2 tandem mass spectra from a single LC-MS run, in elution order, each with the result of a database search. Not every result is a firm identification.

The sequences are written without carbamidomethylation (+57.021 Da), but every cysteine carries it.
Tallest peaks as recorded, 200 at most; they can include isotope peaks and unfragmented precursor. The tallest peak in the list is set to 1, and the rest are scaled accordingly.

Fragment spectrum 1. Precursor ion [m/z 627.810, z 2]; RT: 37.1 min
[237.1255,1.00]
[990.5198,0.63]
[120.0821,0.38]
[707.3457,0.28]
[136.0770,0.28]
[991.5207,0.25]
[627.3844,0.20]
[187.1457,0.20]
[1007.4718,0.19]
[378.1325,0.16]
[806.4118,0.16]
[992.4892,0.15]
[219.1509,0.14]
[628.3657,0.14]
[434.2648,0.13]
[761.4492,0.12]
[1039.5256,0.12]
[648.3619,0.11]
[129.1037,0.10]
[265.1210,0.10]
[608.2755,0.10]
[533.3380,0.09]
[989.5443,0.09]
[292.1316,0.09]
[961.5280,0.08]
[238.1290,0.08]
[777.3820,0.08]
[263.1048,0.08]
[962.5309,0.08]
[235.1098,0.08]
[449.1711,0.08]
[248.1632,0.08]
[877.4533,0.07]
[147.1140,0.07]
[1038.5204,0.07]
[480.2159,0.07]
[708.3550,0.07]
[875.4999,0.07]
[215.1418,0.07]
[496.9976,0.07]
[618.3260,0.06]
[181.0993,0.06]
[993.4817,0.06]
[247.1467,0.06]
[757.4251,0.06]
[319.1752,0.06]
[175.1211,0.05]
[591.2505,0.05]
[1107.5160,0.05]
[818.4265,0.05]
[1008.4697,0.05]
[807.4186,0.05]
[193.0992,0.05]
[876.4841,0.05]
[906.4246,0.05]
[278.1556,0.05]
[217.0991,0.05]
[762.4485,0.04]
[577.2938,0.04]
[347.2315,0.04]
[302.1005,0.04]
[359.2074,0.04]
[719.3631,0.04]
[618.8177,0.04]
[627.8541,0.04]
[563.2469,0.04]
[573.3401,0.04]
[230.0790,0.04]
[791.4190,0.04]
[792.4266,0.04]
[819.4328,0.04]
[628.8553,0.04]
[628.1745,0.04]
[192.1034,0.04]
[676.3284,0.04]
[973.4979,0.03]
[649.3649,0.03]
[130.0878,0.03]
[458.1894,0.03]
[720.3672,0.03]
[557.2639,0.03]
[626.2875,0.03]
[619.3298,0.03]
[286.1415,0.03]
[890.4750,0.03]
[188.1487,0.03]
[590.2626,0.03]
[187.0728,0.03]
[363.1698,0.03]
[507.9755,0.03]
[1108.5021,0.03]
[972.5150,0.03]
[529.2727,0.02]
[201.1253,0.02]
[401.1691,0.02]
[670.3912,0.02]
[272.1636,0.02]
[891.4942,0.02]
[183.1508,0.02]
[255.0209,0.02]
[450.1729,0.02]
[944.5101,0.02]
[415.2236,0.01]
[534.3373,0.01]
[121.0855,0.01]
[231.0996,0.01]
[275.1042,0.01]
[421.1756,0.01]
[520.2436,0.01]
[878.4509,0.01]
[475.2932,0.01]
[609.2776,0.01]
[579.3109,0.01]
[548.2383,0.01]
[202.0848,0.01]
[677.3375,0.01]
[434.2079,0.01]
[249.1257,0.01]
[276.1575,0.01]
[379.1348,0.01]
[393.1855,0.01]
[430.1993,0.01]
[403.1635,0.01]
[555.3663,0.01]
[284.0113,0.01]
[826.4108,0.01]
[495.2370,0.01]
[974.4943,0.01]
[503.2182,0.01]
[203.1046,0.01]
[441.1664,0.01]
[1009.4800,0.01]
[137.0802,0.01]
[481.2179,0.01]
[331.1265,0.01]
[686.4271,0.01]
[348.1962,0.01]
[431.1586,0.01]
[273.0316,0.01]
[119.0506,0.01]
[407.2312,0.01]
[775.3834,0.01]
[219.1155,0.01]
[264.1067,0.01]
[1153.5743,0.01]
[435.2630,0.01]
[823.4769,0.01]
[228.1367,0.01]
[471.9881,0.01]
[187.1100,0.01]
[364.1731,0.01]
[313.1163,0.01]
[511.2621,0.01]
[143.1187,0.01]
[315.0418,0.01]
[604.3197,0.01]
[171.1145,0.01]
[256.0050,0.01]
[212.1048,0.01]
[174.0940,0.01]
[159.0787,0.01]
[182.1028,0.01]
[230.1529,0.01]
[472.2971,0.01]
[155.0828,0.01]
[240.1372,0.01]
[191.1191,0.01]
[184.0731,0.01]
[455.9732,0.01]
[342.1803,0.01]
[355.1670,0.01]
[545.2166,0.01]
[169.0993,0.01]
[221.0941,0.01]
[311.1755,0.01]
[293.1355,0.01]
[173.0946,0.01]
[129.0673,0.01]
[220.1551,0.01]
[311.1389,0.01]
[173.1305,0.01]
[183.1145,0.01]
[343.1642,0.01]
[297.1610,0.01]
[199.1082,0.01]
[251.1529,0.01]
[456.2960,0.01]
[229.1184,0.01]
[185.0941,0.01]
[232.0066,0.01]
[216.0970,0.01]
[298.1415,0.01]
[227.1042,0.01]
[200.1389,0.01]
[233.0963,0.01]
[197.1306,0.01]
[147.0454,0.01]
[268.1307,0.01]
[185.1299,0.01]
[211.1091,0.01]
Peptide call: TYN(+0.98)NLDVSVTK
Assignment confidence: possible
Close rivals: TYNN(+0.98)LDVSVTK (possible)
Same sequence; the site is what is uncertain.
Protein match: 5'-AMP-activated protein kinase subunit gamma-1 (PRKAG1, P54619)
Peak annotations under the best match: y1-H2O at 129.1037, y1-NH3 at 130.0878, Y immonium at 136.0770, Y immonium M+1 at 137.0802, y1 at 147.1140, int(VS-H2O) at 169.0993, int(VT-CO) at 173.1305, int(VT-H2O) at 183.1145, int(VS) at 187.1100, int(VT) at 201.1253, int(N(+0.98)N-CO) at 202.0848, int(NL) at 228.1367, int(LD) at 229.1184, int(N(+0.98)N) at 230.0790, y2-H2O at 230.1529, a2 at 237.1255, a2 M+1 at 238.1290, y2 at 248.1632, b2 at 265.1210, int(N(+0.98)NL) at 343.1642, y3 at 347.2315, int(LDVS) at 415.2236, y4 at 434.2648, int(N(+0.98)NLD) at 458.1894, y5 at 533.3380, y5 M+1 at 534.3373, y10²⁺ at 577.2938, p-H2O²⁺ at 618.8177, y6 at 648.3619, y6 M+1 at 649.3649, y7 at 761.4492, y7 M+1 at 762.4485, y8 at 875.4999, y9-H2O at 972.5150, y9-NH3 at 973.4979, y9-NH3 M+1 at 974.4943, y9 at 990.5198, y9 M+1 at 991.5207, b9 at 1007.4718, b9 M+1 at 1008.4697, b9 M+2 at 1009.4800, y10 at 1153.5743

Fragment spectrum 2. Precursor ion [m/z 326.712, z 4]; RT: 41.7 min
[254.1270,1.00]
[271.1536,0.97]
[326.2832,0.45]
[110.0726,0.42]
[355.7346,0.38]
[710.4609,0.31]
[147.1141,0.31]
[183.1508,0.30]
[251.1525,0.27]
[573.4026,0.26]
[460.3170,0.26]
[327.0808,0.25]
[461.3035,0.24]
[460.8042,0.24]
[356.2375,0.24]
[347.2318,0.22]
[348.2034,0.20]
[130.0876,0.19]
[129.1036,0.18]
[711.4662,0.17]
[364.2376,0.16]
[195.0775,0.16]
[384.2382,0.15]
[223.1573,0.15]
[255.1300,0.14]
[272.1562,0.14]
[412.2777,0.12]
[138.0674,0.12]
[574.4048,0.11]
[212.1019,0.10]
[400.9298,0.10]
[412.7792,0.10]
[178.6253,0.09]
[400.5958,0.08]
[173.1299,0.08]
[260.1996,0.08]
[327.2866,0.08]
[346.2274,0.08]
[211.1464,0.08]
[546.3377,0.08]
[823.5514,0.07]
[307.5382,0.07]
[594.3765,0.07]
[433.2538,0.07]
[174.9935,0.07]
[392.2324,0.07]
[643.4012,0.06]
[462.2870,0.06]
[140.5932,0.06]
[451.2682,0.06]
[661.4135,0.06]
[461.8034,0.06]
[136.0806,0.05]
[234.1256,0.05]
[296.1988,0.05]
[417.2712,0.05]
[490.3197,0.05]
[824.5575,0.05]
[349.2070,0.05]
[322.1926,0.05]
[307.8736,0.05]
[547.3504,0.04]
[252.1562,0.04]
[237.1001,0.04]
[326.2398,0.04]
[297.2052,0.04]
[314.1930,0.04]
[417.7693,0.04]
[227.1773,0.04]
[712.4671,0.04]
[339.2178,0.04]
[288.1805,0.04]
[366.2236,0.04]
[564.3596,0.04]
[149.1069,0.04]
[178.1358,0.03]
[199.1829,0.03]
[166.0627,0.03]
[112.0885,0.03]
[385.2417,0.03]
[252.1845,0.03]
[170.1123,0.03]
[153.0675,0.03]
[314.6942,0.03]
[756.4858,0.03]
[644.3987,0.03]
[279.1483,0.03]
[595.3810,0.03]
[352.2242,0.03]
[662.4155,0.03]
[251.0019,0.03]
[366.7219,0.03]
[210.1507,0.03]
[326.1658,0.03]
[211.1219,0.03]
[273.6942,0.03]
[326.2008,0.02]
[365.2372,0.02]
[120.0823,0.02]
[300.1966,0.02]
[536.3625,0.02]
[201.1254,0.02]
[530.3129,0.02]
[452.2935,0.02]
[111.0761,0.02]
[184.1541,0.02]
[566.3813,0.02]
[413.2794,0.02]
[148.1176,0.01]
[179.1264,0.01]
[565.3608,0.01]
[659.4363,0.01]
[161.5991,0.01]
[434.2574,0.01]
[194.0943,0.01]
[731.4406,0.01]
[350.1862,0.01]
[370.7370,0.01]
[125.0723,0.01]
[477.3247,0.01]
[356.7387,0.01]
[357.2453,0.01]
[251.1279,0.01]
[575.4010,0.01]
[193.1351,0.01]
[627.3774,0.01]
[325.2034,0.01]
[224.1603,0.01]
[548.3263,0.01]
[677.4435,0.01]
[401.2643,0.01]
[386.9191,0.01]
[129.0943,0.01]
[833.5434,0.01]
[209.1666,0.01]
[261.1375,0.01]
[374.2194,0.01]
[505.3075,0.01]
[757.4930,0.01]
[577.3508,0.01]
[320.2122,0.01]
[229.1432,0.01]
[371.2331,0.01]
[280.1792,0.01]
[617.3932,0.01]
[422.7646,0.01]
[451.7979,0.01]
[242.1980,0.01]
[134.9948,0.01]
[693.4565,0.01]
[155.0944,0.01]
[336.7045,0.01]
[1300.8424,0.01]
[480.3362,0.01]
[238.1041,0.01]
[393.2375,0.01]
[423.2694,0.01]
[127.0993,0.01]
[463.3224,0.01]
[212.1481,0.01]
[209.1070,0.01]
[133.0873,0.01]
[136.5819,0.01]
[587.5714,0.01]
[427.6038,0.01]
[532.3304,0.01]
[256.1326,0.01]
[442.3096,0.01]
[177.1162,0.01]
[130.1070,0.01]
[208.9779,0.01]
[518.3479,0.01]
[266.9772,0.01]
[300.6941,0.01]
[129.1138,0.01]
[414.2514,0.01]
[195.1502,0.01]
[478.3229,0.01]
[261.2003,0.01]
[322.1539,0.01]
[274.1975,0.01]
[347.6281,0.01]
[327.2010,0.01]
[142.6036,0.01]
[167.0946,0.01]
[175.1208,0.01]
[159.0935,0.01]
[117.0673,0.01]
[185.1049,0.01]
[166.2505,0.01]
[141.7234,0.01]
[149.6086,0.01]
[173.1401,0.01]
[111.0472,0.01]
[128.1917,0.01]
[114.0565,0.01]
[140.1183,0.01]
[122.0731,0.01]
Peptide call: NRIPLHIISIK
Assignment confidence: confident
Close rivals: none close
Protein match: Protein artemis (DCLRE1C, Q96SD1) | Residues the ladder does not order: N1-R2
Peak annotations: H immonium at 110.0726, H immonium M+1 at 111.0761, R-NH3 immonium at 112.0885, y1-H2O at 129.1036, R immonium at 129.1138, y1-NH3 at 130.0876, y1-H2O M+1 at 130.1070, b2²⁺ at 136.0806, b2²⁺ M+1 at 136.5819, y1 at 147.1141, y1 M+1 at 148.1176, int(IS-CO) at 173.1299, int(IP-CO) at 183.1508, int(IP-CO) M+1 at 184.1541, int(II-CO) at 199.1829, int(IS) at 201.1254, int(IP) at 211.1464, int(IP) M+1 at 212.1481, int(LH-CO) at 223.1573, int(LH-CO) M+1 at 224.1603, int(II) at 227.1773, int(LH) at 251.1525, int(LH) M+1 at 252.1562, b2-NH3 at 254.1270, b2-NH3 M+1 at 255.1300, b2-NH3 M+2 at 256.1326, y2 at 260.1996, y2 M+1 at 261.2003, b2 at 271.1536, b2 M+1 at 272.1562, y8³⁺ at 307.5382, y8³⁺ M+1 at 307.8736, y3 at 347.2318, int(PLH) at 348.2034, int(PLH) M+1 at 349.2070, y6²⁺ at 355.7346, y6²⁺ M+1 at 356.2375, y6²⁺ M+2 at 356.7387, int(LHI) at 364.2376, int(LHI) M+1 at 365.2372, b6²⁺ at 366.2236, b6²⁺ M+1 at 366.7219, b3 at 384.2382, b3 M+1 at 385.2417, y7²⁺ at 412.2777, y7²⁺ M+1 at 412.7792, y7²⁺ M+2 at 413.2794, b7-NH3²⁺ at 414.2514, b7²⁺ at 422.7646, b7²⁺ M+1 at 423.2694, y4-H2O at 442.3096, int(HIIS) at 451.2682, y8-H2O²⁺ at 451.7979, y8-NH3²⁺ at 452.2935, y4 at 460.3170, y8²⁺ at 460.8042, y8²⁺ M+1 at 461.3035, y8²⁺ M+2 at 461.8034, int(LHII) at 477.3247, int(RIPL) at 480.3362, a5 at 566.3813, y5 at 573.4026, y5 M+1 at 574.4048, b5-NH3 at 577.3508, b5 at 594.3765, b5 M+1 at 595.3810, int(PLHIIS) at 661.4135, int(PLHIIS) M+1 at 662.4155, y6 at 710.4609, y6 M+1 at 711.4662, y6 M+2 at 712.4671, b6 at 731.4406, y7 at 823.5514, y7 M+1 at 824.5575

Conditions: Sample: Homo sapiens. The sample was digested using trypsin. Fragmented by HCD.